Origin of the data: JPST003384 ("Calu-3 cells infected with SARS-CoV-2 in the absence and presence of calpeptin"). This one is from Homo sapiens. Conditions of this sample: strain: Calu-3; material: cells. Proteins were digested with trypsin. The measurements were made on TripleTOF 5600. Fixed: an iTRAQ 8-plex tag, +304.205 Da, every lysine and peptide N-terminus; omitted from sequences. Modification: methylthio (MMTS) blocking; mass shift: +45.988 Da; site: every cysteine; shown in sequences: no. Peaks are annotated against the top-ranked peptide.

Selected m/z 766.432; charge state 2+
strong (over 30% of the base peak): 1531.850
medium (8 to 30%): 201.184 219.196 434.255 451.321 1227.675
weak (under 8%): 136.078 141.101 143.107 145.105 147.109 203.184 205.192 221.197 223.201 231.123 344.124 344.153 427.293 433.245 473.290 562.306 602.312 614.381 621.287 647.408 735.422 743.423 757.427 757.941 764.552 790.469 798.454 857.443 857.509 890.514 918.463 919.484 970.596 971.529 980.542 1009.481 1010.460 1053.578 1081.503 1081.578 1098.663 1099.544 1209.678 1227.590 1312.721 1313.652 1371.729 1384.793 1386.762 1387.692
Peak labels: Imm-Y at 136.08; b1 at 434.26; y1 at 451.32; y2 at 614.38; a3 at 647.41; y3 at 743.42; prec-H2O^2 at 757.43; y6-NH3 at 1081.58; prec at 1531.85
Interpretation: EQLNEYK (high)
Modifications: only the fixed ones
Matched intensity: 47%
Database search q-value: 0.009
Taxon: Homo sapiens
Neutral mass: 1530.849 Da